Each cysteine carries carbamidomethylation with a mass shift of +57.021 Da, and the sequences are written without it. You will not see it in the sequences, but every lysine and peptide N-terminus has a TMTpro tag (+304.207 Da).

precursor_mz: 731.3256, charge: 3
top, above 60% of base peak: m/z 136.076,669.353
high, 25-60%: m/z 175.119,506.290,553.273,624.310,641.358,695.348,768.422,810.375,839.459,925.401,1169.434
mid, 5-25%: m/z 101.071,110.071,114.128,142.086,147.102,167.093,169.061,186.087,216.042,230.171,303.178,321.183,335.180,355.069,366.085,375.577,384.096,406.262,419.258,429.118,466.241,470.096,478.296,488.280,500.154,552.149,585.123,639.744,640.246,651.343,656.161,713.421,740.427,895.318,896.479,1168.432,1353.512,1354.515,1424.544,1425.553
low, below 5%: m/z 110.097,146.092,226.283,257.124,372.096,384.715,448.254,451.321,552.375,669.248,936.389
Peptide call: NSYVAGQY(+79.97)DDAASYQR, 99%
Calculated monoisotopic mass: 2190.9544 Da
Mass error: +0.3 ppm
Explained intensity: 76%
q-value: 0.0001
Measured neutral mass: 2190.955 Da
Fragment assignments:
ion	m/z
imm. Q	101.071
imm. Y	136.076
y1	175.119
internal GQ	186.087
imm. Y(ph)	216.042
internal AGQ	257.124
y2	303.178
internal QY(+79.97)	372.096
b1	419.258
internal GQY(+79.97)	429.118
y3	466.241
a2	478.296
b2-H2O	488.280
internal AGQY(+79.97)	500.154
b2	506.290
y4	553.273
y5	624.310
y10-H2O++	639.744
y10-H2O++ 13C	640.246
a3	641.358
b3-H2O	651.343
b3	669.353
y6	695.348
a4	740.427
b4	768.422
y7	810.375
b5	839.459
b6	896.479
y8	925.401
y9	1168.432
y11	1353.512
y11 13C	1354.515
y12	1424.544

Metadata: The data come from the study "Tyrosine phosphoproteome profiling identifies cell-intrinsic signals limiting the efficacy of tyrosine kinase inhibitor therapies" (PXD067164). Derived from Homo sapiens. Experimental condition: material: cultured cancer cells; medium: RPMI-1640 with 10% FBS; extract: phosphotyrosine peptide immunoprecipitation then Fe-NTA enrichment. Protease for the digest: trypsin. Note that the data were acquired on Orbitrap Exploris 480 with HCD fragmentation.